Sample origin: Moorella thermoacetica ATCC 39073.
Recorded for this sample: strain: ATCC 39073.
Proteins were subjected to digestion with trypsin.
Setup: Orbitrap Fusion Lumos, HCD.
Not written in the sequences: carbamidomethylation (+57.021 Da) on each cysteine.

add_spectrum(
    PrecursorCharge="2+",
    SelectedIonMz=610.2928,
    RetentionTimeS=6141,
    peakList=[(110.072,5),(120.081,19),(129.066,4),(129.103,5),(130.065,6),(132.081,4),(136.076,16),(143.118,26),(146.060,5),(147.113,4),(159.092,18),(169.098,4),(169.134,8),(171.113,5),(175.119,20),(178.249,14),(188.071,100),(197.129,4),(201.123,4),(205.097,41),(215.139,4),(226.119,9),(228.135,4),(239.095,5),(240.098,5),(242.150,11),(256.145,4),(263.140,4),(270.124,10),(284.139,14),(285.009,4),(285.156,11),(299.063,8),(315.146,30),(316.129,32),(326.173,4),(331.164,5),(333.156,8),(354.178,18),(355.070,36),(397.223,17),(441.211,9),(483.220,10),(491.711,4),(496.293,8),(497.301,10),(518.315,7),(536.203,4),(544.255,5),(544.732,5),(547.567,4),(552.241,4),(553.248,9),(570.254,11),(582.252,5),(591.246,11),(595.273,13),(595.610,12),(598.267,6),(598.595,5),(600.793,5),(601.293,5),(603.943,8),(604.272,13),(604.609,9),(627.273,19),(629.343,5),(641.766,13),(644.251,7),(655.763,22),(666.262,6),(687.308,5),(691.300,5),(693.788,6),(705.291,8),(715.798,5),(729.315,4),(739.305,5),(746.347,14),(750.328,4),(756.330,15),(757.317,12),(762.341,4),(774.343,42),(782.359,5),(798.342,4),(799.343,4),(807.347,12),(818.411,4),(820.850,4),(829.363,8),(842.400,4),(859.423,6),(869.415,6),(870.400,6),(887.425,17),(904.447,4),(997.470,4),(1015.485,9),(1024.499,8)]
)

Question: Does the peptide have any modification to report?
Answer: Modifications to report: none.

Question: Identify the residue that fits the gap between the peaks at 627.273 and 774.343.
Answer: Here the gap is 147.070, a match for phenylalanine (F) with its residue mass of 147.068.

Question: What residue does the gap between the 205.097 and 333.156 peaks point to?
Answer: The match is glutamine (Q): gap 128.059, residue mass 128.059.

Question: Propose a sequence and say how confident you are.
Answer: SPQQEGFLQW (firm)

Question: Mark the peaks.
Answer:
- imm(F), 120.081
- imm(W), 159.092
- y1, 205.097
- a3, 285.156
- y2-H2O, 315.146
- y2-NH3, 316.129
- y2, 333.156
- PQQ internal, 354.178
- b4, 441.211
- PQQE internal, 483.220
- b5-H2O, 552.241
- b5, 570.254
- b6, 627.273
- PQQEGF internal, 687.308
- a7, 746.347
- b7-H2O, 756.330
- b7-NH3, 757.317
- y6-NH3, 762.341
- b7, 774.343
- b8-H2O, 869.415
- b8-NH3, 870.400
- b8, 887.425
- b9-H2O, 997.470
- b9, 1015.485

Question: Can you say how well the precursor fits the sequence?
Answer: Since the calculated m/z is 610.2907, the error works out to +3.4 ppm.

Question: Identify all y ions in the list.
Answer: y1 and y2.